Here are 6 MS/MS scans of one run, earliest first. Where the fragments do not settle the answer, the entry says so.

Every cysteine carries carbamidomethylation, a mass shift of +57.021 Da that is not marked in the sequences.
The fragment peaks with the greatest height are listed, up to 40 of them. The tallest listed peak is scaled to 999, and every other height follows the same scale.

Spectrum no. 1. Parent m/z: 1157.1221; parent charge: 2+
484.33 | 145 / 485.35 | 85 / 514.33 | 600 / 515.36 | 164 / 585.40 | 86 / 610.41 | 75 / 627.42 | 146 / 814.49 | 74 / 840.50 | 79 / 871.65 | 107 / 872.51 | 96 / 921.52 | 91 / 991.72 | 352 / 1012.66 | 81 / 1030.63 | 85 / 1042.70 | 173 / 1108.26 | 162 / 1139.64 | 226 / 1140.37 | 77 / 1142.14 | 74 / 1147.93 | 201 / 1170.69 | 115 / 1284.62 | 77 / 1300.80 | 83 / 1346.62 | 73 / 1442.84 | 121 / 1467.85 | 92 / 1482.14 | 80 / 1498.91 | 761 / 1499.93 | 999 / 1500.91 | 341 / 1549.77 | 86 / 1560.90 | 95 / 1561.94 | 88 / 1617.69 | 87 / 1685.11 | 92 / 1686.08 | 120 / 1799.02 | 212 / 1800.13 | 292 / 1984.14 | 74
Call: TQTPNSGKPTGTLSAMLLPELR isolated at M+1 (90%)
Organism: Cutibacterium granulosum
Peak annotations:
  514.33 y4
  515.36 y4 13C
  610.41 y5-17
  627.42 y5
  814.49 b8
  871.65 y7
  991.72 y19^2
  1012.66 b10 or y9-17
  1147.93 p-18^2
  1170.69 b12
  1300.80 y12
  1498.91 y14
  1686.08 b17
  1799.02 b18
  1800.13 b18 13C

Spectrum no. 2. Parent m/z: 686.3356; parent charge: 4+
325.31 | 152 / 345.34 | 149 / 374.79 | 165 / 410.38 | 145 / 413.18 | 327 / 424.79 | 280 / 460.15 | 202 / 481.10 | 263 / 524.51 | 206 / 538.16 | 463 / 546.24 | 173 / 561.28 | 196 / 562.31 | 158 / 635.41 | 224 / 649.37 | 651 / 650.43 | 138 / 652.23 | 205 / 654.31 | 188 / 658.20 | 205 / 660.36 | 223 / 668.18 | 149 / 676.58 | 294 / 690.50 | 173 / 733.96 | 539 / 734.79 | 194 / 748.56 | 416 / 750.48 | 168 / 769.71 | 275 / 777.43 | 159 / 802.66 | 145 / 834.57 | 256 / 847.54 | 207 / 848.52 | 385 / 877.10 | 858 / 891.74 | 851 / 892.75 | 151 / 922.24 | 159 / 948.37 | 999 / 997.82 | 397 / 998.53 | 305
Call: IPSDVHVVLDEAYTHFNQDTDAVR isolated at M+1 (60%); IPSDVHVVLDEAYTHFN[+0.9840]QDTDAVR (30%); IPSDVHVVLDEAYTHFNQ[+0.9840]DTDAVR (5%)
Deamidation and a 13C precursor both add about 1 Da.
Peak annotations, assuming the first:
  325.31 b6^2
  345.34 y3
  374.79 b7^2
  413.18 b4
  460.15 y4
  481.10 b9^2
  561.28 y5
  649.37 b6
  650.43 b6 13C
  676.58 y6
  733.96 y12^2
  748.56 b7
  769.71 y13^2
  777.43 y20^3
  847.54 b8
  877.10 y23^3
  891.74 y15^2
  948.37 y16^2
  997.82 y17^2

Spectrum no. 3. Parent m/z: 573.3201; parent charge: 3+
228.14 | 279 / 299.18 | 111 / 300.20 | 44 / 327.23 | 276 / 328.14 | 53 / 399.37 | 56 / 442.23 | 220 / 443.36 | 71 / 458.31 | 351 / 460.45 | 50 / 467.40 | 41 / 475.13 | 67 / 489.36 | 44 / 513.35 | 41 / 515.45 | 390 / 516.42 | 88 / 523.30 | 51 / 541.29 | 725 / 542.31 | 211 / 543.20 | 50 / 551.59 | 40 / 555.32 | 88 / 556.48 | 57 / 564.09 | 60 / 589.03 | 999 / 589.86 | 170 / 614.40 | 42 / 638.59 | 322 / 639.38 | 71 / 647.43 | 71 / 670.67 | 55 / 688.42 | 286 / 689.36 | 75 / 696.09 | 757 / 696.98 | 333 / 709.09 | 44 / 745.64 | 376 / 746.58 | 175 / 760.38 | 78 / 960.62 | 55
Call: GGIVDVFPPVLDHPVR isolated at M+1 (90%)
Peak annotations:
  228.14 b3
  299.18 a4
  327.23 b4
  442.23 b5
  443.36 b5 13C
  513.35 a6
  515.45 y9^2
  523.30 b6-18
  541.29 b6
  542.31 b6 13C
  589.03 y10^2
  638.59 y11^2
  688.42 b7
  689.36 b7 13C
  696.09 y12^2
  745.64 y13^2

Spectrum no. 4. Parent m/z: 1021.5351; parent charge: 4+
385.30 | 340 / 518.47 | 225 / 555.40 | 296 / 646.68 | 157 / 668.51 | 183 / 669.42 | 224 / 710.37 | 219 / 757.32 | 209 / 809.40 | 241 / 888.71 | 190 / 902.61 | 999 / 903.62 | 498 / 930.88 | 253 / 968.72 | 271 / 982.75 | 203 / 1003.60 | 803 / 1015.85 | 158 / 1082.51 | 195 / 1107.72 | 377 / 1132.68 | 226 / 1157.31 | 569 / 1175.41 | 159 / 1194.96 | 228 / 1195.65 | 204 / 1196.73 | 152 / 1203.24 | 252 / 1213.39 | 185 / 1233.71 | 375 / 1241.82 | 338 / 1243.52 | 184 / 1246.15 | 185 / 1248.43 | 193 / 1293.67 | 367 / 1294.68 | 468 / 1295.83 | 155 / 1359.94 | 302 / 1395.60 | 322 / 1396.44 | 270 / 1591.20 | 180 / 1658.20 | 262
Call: VLHGAGVDTCAIVPAHCEDPLVIGLQNDDIPHLAVPIR isolated at M+1 (80%); VLHGAGVDTCAIVPAHCEDPLVIGLQN[+0.9840]DDIPHLAVPIR (5%)
Deamidation and a 13C precursor both add about 1 Da.
Organism: Cutibacterium granulosum
Peak annotations, assuming the first:
  385.30 y3
  555.40 y5
  668.51 y6
  809.40 b23^3
  902.61 y8
  903.62 y8 13C
  930.88 y25^3
  1015.85 y9
  1213.39 b23^2
  1233.71 b35^3 or y22-18^2
  1241.82 b24^2
  1293.67 b13
  1359.94 y12
  1395.60 y25^2
  1591.20 b30^2

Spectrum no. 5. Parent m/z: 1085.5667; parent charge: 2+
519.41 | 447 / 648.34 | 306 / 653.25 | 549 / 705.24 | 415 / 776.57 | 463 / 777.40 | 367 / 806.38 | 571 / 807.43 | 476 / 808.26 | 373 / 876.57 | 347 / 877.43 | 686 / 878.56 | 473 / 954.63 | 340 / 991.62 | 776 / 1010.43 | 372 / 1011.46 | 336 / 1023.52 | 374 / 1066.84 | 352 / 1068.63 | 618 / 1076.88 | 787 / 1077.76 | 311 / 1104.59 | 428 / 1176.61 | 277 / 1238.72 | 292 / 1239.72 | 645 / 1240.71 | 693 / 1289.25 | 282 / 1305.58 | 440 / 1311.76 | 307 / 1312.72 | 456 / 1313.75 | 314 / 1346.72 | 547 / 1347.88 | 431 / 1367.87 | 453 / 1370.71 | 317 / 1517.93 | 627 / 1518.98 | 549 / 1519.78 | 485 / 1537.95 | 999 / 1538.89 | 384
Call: VGFDTLGLQTFLTAGEKESR isolated at M+1 (50%); VGFDTLGLQ[+0.9840]TFLTAGEKESR (40%); SKGHQDPGATSLTLFIEAAAR (5%)
Organism: Cutibacterium granulosum
Peak annotations, assuming the first:
  519.41 y4
  648.34 y5
  705.24 y6
  776.57 y7
  877.43 y8
  878.56 y8 13C
  1238.72 y11

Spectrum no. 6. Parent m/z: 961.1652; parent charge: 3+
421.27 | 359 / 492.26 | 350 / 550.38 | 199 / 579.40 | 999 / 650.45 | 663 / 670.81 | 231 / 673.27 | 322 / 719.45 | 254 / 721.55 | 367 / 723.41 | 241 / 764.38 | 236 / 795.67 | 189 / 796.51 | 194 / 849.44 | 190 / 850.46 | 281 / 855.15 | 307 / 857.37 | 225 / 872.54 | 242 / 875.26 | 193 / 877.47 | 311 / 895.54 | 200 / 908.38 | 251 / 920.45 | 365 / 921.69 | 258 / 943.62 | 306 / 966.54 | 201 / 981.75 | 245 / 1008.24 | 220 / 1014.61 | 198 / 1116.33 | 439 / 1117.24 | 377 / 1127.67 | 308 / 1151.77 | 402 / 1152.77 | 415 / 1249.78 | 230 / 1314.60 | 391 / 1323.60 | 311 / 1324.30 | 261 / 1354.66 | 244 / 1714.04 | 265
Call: FATVAVSTLENNLGDVDLTAQAASAFVR isolated at M+1 (70%); FATVAVSTLENN[+0.9840]LGDVDLTAQAASAFVR (10%); FATVAVSTLEN[+0.9840]NLGDVDLTAQAASAFVR (5%)
Deamidation and a 13C precursor both add about 1 Da.
Peak annotations, assuming the first:
  421.27 y3
  492.26 y4
  579.40 y5
  650.45 y6
  721.55 y7
  723.41 y14-18^2
  849.44 y8
  872.54 b9-18
  920.45 y9
  1116.33 b22^2
  1151.77 b23^2
  1249.78 y12

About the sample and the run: Organism(s): Cutibacterium granulosum DSM 20700. The digestion used trypsin. Fragmentation: CID; instrument: Orbitrap Fusion Lumos. Expect fragment mass errors of up to 0.5 m/z.